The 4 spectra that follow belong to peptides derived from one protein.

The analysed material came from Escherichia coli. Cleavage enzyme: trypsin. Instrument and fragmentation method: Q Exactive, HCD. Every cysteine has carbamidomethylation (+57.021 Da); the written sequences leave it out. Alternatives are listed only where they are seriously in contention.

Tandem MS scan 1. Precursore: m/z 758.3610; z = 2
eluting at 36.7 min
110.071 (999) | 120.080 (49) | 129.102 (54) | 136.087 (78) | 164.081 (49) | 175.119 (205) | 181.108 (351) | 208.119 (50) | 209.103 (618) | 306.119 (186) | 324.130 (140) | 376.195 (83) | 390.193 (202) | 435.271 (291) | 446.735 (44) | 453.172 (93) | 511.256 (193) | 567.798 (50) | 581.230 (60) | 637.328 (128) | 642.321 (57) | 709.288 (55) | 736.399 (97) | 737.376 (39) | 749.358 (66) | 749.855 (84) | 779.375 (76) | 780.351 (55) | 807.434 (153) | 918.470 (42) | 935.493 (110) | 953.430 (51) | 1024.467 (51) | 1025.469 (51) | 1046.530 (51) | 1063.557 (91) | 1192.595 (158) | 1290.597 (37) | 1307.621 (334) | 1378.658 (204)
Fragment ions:
- y1 +R, 175.119
- y3 +FI, 435.271
- y5 +SD, 637.328
- y6 +V, 736.399
- y7 +A, 807.434
- y8 +Q, 935.493
- y9 +Q, 1063.557
- y10 +E, 1192.595
- y11 +D, 1307.621
- y12 +A, 1378.658
- b2 +HA, 209.103
- b3 +D, 324.130
- b4 +E, 453.172
- b5 +Q, 581.230
- b6 +Q, 709.288
- y8-NH3, 918.470
- y9-NH3, 1046.530
- y11-NH3, 1290.597
- b3-H2O, 306.119
- a2, 181.108
- prec-H2O++, 749.358
- prec-NH3++, 749.855
- imm H, 110.071
- imm F, 120.080
Shortlist:
1. HADEQQAVSDFIR (confidence 99%)
Probable co-eluting peptide: VRQEEHIELIASENYTSPR (3+, m/z 757.72): b5 642.321, b6 779.375, y8 953.430, y9 1024.467

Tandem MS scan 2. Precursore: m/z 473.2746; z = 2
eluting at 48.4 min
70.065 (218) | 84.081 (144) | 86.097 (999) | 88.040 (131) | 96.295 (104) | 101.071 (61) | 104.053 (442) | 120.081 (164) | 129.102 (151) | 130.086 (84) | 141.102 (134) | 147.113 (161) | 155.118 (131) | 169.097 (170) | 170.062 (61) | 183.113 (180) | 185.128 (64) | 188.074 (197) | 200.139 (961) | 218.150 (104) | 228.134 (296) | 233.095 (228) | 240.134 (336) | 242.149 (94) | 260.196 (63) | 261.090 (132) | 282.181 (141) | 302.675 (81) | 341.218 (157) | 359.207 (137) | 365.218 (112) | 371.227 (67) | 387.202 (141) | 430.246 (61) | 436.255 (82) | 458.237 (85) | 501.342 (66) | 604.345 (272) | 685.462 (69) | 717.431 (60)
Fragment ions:
- y1 +K, 147.113
- y2 +L, 260.196
- y4 +LQ, 501.342
- y6 +AL, 685.462
- b2 +ME, 261.090
- y1-H2O, 129.102
- y1-NH3, 130.086
- y3-NH3, 371.227
- a2, 233.095
- imm K-NH3, 84.081
- imm L/I, 86.097
- imm Q, 101.071
- imm M, 104.053
Shortlist:
1. MEALLQLK (confidence 99%)
Probable co-eluting peptide: NLLPAAFAK (2+, m/z 472.78): y2 218.150, b2 228.134, b3 341.218, y3 365.218, y4 436.255, y6 604.345, y7 717.431

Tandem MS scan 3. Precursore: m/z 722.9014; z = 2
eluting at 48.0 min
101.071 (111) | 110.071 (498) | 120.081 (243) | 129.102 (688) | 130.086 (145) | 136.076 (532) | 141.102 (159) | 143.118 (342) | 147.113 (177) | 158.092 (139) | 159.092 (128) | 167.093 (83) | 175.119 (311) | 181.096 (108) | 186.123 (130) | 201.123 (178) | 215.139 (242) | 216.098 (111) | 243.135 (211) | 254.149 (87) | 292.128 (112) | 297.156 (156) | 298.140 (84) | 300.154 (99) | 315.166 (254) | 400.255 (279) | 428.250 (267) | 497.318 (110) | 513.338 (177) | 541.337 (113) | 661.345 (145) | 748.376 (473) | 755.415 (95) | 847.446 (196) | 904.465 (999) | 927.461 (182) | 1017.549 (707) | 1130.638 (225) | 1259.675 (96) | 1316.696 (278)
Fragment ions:
- y1 +R, 175.119
- y7, 661.345
- y8 +S, 748.376
- y9 +V, 847.446
- y10 +G, 904.465
- y11 +L, 1017.549
- y12 +I, 1130.638
- y13 +E, 1259.675
- y14 +G, 1316.696
- b2 +KG, 186.123
- b3 +E, 315.166
- b4 +I, 428.250
- b5 +L, 541.337
- y1-NH3, 158.092
- b3-H2O, 297.156
- b3-NH3, 298.140
- a4, 400.255
- a5, 513.338
- internal EI-CO, 215.139
- internal EI, 243.135
- internal GEI, 300.154
Shortlist:
1. KGEILGVSGLMGAGR (confidence 99%)

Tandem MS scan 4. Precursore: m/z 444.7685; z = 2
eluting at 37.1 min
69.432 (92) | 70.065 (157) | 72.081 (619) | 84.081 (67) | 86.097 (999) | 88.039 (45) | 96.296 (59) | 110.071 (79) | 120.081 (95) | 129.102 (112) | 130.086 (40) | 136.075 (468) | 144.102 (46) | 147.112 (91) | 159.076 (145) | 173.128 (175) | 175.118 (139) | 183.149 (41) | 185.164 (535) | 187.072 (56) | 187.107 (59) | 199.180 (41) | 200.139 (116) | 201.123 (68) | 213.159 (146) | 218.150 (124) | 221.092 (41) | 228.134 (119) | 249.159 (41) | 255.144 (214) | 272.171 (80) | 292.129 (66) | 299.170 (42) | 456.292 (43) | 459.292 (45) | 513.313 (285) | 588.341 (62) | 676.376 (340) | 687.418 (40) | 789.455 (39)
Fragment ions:
- y1 +R, 175.118
- y2 +P, 272.171
- y4 +AL, 456.292
- y5 +G, 513.313
- y6 +Y, 676.376
- y7 +L, 789.455
- b2 +VL, 213.159
- y2-NH3, 255.144
- a2, 185.164
- internal YG, 221.092
- internal YGA, 292.129
- imm P, 70.065
- imm V, 72.081
- imm L/I, 86.097
- imm Y, 136.075
Shortlist:
1. VLYGALPR (confidence 99%)

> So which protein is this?
Ribose import ATP-binding protein RbsA 1 (rbsA1, Q8XAW7).

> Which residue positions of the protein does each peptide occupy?
MEALLQLK (1-8), KGEILGVSGLMGAGR (277-291), VLYGALPR (297-304), HADEQQAVSDFIR (368-380).

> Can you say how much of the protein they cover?
44/501 residues (9%).